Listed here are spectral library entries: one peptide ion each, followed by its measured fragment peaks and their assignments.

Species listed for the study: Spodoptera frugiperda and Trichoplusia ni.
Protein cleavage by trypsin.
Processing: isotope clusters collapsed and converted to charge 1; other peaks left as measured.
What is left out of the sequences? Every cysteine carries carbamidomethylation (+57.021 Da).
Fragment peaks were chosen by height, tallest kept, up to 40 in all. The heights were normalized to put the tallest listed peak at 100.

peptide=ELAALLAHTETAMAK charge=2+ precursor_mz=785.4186
129.102 19 y1-H2O
130.086 10 y1-NH3
147.113 21 y1
178.238 10
212.104 20
215.140 42 a2
218.149 30 y2
225.125 8 b2-H2O
243.135 41 b2
245.078 7
256.165 18 int LAA
272.171 17
296.160 24 b3-H2O
314.171 47 b3
349.190 7 y3
367.198 26 b4-H2O
385.210 46 b4
470.301 8 a5
480.284 9 b5-H2O
498.293 25 b5
600.312 10
614.843 6
628.841 11 y12++
650.321 10 y6
664.370 7
751.365 46 y7
776.401 7
819.472 8 b8
888.424 86 y8
926.426 8
959.462 100 y9
1072.546 84 y10
1185.629 35 y11
1203.632 15 b12-H2O
1222.656 8
1228.673 8
1230.586 26
1256.653 11
1327.704 31 y13
1353.702 6
Match confidence: 99%